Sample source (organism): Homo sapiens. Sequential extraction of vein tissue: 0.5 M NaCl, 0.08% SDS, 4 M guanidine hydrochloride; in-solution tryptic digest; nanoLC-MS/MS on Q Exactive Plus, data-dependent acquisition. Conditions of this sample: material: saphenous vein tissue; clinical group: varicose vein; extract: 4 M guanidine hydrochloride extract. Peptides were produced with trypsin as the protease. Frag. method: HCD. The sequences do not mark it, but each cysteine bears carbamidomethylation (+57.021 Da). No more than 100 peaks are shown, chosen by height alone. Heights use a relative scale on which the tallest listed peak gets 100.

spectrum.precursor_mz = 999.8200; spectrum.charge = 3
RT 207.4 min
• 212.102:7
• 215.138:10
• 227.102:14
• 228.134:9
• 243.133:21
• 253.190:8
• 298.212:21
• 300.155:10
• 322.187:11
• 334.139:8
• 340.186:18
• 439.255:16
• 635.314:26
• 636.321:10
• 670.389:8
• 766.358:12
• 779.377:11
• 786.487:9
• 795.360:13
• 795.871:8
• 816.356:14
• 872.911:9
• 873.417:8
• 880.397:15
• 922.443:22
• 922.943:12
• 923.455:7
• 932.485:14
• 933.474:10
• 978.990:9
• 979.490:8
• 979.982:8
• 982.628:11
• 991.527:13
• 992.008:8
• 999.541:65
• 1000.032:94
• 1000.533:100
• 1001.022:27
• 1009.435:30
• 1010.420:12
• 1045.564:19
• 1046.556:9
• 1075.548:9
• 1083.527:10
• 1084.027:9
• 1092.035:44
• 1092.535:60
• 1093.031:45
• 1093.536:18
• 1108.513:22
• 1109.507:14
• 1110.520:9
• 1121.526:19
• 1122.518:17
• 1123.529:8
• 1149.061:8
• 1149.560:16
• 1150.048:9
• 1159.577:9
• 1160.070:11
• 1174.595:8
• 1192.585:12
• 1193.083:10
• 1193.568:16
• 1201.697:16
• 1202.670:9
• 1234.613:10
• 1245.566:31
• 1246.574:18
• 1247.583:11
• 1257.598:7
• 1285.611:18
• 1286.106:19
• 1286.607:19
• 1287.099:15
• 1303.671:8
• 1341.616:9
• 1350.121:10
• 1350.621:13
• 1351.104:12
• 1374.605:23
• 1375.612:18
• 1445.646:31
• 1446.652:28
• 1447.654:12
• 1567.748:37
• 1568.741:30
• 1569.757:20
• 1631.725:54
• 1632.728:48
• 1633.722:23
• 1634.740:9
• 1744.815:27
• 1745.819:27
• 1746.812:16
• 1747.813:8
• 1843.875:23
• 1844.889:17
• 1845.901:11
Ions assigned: 322.187 y2 | 635.314 y5 | 766.358 y6 | 880.397 y7 | 1009.435 y8 | 1108.513 y9 | 1245.566 y10 | 1374.605 y11 | 1445.646 y12 | 1631.725 y13 | 816.356 y13 2+ | 1744.815 y14 | 872.911 y14 2+ | 1843.875 y15 | 922.443 y15 2+ | 978.990 y16 2+ | 1092.035 y18 2+ | 1149.061 y19 2+ | 1192.585 y20 2+ | 1285.611 y22 2+ | 1350.121 y23 2+ | 298.212 b3 | 1083.527 y18-NH3 2+ | 1341.616 y23-NH3 2+ | 1234.613 b12-H2O | 212.102 int NP | 215.138 int LE-CO | 227.102 int PE | 243.133 int LE | 300.155 int LEG | 340.186 int PEI | 439.255 int PEIV | 636.321 y5 iso1 | 873.417 y14 2+ iso1 | 922.943 y15 2+ iso1 | 979.490 y16 2+ iso1 | 1084.027 y18-NH3 2+ iso1 | 1092.535 y18 2+ iso1 | 1093.031 y18 2+ iso2 | 1093.536 y18 2+ iso3 | 1109.507 y9 iso1 | 1149.560 y19 2+ iso1 | 1193.083 y20 2+ iso1 | 1246.574 y10 iso1 | 1247.583 y10 iso2 | 1286.106 y22 2+ iso1 | 1286.607 y22 2+ iso2 | 1287.099 y22 2+ iso3 | 1350.621 y23 2+ iso1 | 1375.612 y11 iso1 | 1446.652 y12 iso1 | 1447.654 y12 iso2 | 1632.728 y13 iso1 | 1633.722 y13 iso2 | 1634.740 y13 iso3 | 1745.819 y14 iso1 | 1746.812 y14 iso2 | 1747.813 y14 iso3 | 1844.889 y15 iso1 | 1845.901 y15 iso2
Peptide candidates:
1. ALLEGESNPEIVIWAEHVENMPSEFR via the M+1 peak - 90%
Intensity explained: 61%
Backbone bonds with an ion: 18 of 25
Protein match: Synemin (SYNM, O15061)
Position in protein: 313-338
Observed mass: 2996.438 Da (M+1 peak)
Order taken from the database: A1-L3, G5-E6, P9-E10, P22-E24, F25-R26